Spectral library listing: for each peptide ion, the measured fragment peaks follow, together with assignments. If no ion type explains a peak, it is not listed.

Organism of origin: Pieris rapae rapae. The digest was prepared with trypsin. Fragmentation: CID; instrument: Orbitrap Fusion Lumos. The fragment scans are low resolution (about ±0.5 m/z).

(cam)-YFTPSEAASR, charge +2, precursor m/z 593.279
193.09 [4] (a(1)+)
340.10 [20] (a(2)+)
368.08 [12] (b(2)+)
369.10 [2] (b(2)+ iso1)
440.99 [2] (a(3)+)
469.08 [17] (b(3)+)
470.17 [2] (b(3)+ iso1)
584.32 [100] (p-H2O++)
717.26 [29] (y(7)+)
718.27 [9] (y(7)+ iso1)
818.26 [31] (y(8)+)
819.22 [12] (y(8)+ iso1)
Posterior probability: 85%